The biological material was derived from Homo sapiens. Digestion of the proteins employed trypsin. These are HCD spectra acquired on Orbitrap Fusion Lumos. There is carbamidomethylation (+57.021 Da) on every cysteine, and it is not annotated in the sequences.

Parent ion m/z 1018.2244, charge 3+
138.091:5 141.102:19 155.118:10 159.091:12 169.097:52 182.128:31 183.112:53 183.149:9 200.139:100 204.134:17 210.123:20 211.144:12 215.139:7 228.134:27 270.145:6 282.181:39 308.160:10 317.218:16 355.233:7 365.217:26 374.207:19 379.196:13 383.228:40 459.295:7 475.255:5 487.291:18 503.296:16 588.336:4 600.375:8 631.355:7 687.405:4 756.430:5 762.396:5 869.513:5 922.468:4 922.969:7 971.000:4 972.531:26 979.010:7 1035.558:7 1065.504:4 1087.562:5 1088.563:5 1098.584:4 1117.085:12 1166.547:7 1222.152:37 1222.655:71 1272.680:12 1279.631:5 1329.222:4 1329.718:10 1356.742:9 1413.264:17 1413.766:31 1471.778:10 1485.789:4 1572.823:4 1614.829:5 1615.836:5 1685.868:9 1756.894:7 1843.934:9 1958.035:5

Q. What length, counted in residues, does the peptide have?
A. It contains 27 residues.

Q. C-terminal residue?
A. K, that is, lysine.

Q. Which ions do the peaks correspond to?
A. y2 at 204.13, y3 at 317.22, y4 at 503.30, y5 at 631.36, y6 at 762.40, y8 at 972.53, y9 at 1087.56, y11 at 1356.74, y12 at 1485.79, y13 at 1614.83, y14 at 1685.87, y15 at 1756.89, y16 at 1843.93, y16 2+ at 922.47, y17 2+ at 979.01, y18 2+ at 1035.56, y19 2+ at 1117.09, y21 2+ at 1222.15, y22 2+ at 1272.68, y23 2+ at 1329.22, y25 2+ at 1413.26, b2 at 228.13, b2-H2O at 210.12, b3-NH3 at 308.16, b4-NH3 at 379.20, a2 at 200.14, PA-CO internal at 141.10, PA internal at 169.10, PL-CO internal at 183.15, PL internal at 211.14, LT internal at 215.14, PAL internal at 282.18, PLY internal at 374.21, PALT internal at 383.23, TPLY internal at 475.26, PLYL internal at 487.29, PLYLL internal at 600.38, PLYLLS internal at 687.41, immonium W at 159.09, y16 2+ isotope at 922.97, y9 isotope at 1088.56, y21 2+ isotope at 1222.66, y23 2+ isotope at 1329.72, y25 2+ isotope at 1413.77, y13 isotope at 1615.84

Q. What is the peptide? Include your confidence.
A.
1. QVPALTPLYLLSAAEEIRDPLMQWLGK (confident, 99%)

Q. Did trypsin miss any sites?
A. Cleavage did not occur after R18; the total is 1.

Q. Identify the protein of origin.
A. Biotin--protein ligase (HLCS, P50747), residues 379 to 405.

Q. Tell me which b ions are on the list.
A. b2.